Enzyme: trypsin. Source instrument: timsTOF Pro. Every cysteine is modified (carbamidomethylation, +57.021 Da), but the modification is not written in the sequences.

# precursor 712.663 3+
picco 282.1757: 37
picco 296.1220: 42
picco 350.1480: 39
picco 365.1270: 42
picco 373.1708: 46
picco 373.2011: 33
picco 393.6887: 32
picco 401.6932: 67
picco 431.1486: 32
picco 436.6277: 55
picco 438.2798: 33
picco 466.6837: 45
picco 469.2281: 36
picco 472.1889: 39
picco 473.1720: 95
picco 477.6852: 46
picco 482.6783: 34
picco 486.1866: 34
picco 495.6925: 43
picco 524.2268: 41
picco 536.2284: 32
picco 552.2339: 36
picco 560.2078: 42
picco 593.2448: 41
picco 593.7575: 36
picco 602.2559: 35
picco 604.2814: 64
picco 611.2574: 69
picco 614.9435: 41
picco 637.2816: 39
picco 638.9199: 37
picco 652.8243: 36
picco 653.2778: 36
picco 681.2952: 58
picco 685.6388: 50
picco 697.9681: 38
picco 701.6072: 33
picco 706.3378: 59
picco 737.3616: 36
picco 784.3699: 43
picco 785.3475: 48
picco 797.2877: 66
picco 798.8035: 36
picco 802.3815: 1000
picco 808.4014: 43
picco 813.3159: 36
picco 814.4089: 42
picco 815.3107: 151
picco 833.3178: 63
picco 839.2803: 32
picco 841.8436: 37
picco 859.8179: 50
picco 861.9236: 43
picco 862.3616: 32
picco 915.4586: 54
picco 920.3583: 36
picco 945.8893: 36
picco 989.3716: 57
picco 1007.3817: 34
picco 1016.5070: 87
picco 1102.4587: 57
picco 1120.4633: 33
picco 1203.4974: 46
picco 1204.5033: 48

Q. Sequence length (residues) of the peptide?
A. Length: 18 residues.

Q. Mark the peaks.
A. 401.6932 [y6²⁺] | 473.1720 [b4] | 560.2078 [b5] | 602.2559 [b11-H2O²⁺] | 604.2814 [y4] | 611.2574 [b11²⁺] | 784.3699 [y6-H2O] | 785.3475 [y6-NH3] | 802.3815 [y6] | 815.3107 [b7-H2O] | 833.3178 [b7] | 915.4586 [y7] | 920.3583 [b8] | 989.3716 [b9-H2O] | 1007.3817 [b9] | 1016.5070 [y8] | 1102.4587 [b10-H2O] | 1120.4633 [b10] | 1203.4974 [b11-H2O] | 1204.5033 [b11-H2O M+1]

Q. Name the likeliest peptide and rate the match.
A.
1) DGHYSWSSSLTLPTDQWR 99%

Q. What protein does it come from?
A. Ig-like domain-containing protein (A0A674DSS1, Salmo trutta), residues 225 to 242 (not unique: other genes encoding it, 9).

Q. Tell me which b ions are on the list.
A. b4, b5, b7, b8, b9, b10 and b11.

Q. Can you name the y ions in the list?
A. y4, y6, y7 and y8.

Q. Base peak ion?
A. You are looking at y6 at m/z 802.3815, which corresponds to the last 6 residues (PTDQWR), charge 1+.